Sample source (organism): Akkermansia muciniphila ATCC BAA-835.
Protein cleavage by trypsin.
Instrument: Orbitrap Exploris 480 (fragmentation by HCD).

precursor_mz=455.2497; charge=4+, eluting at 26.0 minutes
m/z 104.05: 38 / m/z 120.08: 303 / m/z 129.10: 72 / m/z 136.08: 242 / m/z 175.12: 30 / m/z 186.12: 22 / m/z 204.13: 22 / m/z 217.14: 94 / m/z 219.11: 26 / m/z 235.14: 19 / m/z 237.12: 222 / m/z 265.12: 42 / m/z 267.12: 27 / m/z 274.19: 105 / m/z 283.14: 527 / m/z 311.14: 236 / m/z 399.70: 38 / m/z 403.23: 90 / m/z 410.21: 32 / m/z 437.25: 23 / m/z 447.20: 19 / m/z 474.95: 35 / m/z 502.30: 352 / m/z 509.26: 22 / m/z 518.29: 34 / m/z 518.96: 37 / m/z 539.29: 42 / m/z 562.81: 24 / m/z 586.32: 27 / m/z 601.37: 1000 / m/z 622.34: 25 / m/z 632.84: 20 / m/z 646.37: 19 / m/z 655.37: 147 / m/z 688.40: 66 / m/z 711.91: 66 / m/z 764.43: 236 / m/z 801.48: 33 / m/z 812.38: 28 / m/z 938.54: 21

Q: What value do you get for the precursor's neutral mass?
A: Applying (m/z − 1.00728) × 4 yields 1816.970 Da.

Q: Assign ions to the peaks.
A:
* 136.08 = imm. Y
* 237.12 = a2
* 655.37 = y12^2
* 129.10 = y1-H2O
* 711.91 = y13^2
* 688.40 = y7
* 265.12 = b2
* 104.05 = imm. M
* 474.95 = y13^3
* 518.29 = y5
* 801.48 = y8
* 562.81 = y10^2
* 437.25 = y12^3
* 204.13 = y2
* 186.12 = y2-H2O
* 509.26 = int(GKWH)
* 938.54 = y9
* 646.37 = y12-H2O^2

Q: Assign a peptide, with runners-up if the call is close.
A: TYMIGKWHLGLGEKGK
Estimated probability: 0.99

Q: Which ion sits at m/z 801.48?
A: The peak at m/z 801.48 is y8: the last 8 residues (LGLGEKGK), charge 1+.

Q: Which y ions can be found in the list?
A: y2, y5, y7, y8, y9, y10, y12 and y13.

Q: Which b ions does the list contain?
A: b2.